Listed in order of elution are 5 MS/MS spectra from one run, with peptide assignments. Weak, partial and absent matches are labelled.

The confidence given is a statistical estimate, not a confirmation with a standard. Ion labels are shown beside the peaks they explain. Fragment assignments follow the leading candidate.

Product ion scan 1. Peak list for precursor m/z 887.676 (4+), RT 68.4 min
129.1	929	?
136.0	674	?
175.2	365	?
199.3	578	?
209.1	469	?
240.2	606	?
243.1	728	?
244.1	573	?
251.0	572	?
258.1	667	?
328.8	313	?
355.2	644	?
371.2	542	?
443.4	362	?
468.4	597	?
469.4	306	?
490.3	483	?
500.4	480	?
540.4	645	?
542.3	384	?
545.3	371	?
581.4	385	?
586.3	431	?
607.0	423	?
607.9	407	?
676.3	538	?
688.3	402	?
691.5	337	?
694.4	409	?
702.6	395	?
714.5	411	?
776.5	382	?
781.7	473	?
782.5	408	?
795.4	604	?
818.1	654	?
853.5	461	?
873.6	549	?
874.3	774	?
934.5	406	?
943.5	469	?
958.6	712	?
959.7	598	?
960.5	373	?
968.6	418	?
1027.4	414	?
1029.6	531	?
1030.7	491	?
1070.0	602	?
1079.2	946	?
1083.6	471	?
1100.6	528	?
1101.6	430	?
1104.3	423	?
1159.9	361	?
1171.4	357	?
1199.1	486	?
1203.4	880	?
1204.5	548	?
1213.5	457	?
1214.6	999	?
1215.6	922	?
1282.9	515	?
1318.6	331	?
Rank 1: unknown

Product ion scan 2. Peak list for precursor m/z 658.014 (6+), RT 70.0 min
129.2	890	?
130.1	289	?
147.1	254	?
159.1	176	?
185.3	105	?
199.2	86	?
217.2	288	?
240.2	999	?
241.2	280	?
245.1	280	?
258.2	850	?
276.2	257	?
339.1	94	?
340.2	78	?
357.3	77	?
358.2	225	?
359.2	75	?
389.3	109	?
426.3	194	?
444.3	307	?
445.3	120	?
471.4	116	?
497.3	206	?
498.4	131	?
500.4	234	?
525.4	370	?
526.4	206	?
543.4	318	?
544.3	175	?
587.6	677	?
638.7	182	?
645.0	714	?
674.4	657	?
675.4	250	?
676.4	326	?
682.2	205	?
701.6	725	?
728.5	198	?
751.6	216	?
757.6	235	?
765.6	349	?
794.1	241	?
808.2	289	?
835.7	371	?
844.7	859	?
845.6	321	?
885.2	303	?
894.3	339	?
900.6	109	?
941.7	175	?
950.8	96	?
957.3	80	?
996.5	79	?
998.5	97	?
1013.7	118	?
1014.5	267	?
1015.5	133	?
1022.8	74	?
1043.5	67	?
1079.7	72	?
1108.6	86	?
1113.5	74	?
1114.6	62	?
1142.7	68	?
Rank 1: not identified

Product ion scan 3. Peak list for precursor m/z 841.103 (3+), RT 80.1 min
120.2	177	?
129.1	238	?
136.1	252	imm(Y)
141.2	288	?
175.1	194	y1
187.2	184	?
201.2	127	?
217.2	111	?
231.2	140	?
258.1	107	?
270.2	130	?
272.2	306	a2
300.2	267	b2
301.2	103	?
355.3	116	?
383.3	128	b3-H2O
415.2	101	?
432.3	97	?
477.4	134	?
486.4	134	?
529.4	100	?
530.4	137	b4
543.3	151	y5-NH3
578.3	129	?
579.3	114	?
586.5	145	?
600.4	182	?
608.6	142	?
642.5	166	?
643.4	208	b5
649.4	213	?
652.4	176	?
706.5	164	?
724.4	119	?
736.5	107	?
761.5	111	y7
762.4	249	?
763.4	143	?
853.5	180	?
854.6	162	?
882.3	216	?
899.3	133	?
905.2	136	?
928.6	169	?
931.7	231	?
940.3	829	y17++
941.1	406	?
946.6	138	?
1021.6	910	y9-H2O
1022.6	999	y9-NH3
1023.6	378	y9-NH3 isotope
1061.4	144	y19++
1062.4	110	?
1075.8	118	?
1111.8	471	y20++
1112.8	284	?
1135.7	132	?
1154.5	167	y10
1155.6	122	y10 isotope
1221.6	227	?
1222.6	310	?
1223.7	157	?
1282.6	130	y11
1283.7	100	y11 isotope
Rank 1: LWTEIPTAITIKDYDSNLNASR
Probability correct: 0.85
Could also be: something unlisted 0.15

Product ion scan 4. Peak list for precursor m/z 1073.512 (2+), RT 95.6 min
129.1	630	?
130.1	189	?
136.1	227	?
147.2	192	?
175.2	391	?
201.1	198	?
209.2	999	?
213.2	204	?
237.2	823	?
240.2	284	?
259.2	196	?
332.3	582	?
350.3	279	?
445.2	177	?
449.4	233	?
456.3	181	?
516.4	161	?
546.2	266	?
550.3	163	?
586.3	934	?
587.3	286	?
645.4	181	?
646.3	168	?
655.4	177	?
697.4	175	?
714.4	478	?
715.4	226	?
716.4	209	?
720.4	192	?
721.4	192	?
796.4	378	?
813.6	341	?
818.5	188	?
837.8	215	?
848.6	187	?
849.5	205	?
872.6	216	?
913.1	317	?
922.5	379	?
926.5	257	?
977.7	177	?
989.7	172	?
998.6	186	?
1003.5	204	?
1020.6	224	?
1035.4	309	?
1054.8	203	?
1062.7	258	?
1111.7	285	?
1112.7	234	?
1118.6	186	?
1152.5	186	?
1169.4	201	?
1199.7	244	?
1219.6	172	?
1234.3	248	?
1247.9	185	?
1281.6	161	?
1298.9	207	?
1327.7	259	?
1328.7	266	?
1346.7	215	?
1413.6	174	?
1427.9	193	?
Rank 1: not identified

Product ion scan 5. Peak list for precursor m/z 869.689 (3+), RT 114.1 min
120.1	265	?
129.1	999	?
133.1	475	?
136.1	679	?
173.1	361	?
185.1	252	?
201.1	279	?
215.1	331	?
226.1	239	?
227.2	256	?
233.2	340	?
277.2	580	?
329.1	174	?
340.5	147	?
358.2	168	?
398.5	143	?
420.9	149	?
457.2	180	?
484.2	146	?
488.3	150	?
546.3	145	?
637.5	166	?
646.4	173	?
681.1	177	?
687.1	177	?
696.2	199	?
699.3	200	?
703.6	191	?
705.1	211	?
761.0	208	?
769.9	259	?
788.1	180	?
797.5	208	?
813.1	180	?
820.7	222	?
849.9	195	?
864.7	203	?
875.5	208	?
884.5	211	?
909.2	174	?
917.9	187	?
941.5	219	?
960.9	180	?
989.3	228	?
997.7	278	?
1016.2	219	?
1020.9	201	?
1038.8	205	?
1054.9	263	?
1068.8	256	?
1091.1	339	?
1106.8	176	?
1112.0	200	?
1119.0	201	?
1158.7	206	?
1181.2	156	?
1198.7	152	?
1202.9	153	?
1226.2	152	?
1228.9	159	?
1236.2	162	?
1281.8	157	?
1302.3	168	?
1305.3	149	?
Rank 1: unidentified

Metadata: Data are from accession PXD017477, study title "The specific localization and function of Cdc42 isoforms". The origin of the sample is Homo sapiens. The study asks whether the two splice isoforms of CDC42, the ubiquitous (CDC42u) and the brain isoform (CDC42b), bind different partners. GFP-tagged constitutively active forms of each isoform, and a GFP-only control, were expressed in HEK cells and pulled down with GFP-Trap beads. Co-precipitated proteins were identified by LC-MS/MS with 4 replicates per condition. The proteins underwent trypsin digestion. Fragmentation was carried out by HCD, with Orbitrap Fusion as the instrument. The fragment scans are low resolution (about ±0.5 m/z).